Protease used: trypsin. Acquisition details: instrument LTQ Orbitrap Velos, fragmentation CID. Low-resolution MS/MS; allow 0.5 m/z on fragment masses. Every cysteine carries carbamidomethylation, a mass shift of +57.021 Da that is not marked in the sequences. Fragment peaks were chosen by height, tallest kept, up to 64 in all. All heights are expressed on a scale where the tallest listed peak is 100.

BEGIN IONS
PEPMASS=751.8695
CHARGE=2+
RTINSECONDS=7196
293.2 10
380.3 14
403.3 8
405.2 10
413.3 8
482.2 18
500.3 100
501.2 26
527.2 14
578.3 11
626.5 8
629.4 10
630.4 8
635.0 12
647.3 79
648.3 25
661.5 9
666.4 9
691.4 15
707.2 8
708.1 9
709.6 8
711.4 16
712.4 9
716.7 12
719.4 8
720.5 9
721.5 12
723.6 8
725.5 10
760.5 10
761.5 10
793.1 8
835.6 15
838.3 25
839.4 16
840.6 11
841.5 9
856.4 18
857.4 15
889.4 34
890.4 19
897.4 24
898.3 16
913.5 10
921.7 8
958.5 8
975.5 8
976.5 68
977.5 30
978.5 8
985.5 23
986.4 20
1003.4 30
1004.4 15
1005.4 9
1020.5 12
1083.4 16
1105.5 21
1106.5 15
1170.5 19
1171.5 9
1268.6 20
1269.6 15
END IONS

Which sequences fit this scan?
FSYESELFPTFK[+8.0142]
ID confidence: very high, 99%
Competing matches: nothing close

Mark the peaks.
y3 = 403.3 | y4 = 500.3 | y5 = 647.3 | y6 = 760.5 | y7 = 889.4 | y8 = 976.5 | y9 = 1105.5 | y10 = 1268.6 | y10^2+ = 635.0 | b4 = 527.2 | b7 = 856.4 | b8 = 1003.4 | y4-18 = 482.2 | y8-18 = 958.5 | b7-18 = 838.3 | b8-18 = 985.5 | y4 isotope = 501.2 | y5 isotope = 648.3 | b7-18 isotope = 839.4 | y7 isotope = 890.4 | y8 isotope = 977.5 | b8 isotope = 1004.4 | y9 isotope = 1106.5 | y10 isotope = 1269.6

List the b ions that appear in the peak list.
b4, b7 and b8.

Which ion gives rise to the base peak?
You are looking at y4 at m/z 500.3, which corresponds to the last 4 residues (PTFK), charge 1+.

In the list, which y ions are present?
y3, y4, y5, y6, y7, y8, y9 and y10.

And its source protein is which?
Serine/threonine-protein kinase RIO2 (RIOK2, Q9BVS4), residues 277 to 288.